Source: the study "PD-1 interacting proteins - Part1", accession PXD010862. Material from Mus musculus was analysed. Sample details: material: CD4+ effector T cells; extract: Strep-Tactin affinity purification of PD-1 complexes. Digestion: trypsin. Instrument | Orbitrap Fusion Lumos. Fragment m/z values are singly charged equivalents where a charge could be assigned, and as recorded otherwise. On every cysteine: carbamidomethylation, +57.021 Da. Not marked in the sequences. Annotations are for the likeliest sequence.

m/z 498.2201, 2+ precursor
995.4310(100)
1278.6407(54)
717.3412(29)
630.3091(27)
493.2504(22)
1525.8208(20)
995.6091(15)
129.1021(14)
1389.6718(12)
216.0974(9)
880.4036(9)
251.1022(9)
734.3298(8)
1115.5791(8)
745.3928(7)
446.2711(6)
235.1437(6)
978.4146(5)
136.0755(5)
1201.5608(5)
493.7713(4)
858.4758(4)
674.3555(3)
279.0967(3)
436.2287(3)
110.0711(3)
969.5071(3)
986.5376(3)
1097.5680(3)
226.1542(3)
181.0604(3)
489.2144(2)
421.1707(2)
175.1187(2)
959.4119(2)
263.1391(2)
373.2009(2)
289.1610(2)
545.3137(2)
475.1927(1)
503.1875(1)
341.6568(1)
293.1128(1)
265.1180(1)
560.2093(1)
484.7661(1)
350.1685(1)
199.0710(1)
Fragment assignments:
175.1187 → y1 +R
289.1610 → y3 +GG
436.2287 → y4 +F
493.2504 → y5 +G
630.3091 → y6 +H
717.3412 → y7 +S
880.4036 → y8 +Y
279.0967 → b2 +DY
503.1875 → b4 +SH
560.2093 → b5 +G
350.1685 → y7-H2O++
251.1022 → a2
475.1927 → a4
489.2144 → precursor-H2O++
995.4310 → precursor
110.0711 → H immonium
136.0755 → Y immonium
Call: DYSHGFGGR
Posterior probability: 0.99
Molecular formula: C43H58N14O14
Mass error: -0.0 ppm
Intensity explained: 51%
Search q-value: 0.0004
Protein match: Hematopoietic lineage cell-specific protein (Hcls1, P49710)
Protein's organism: Mus musculus
Measured neutral mass: 994.426 Da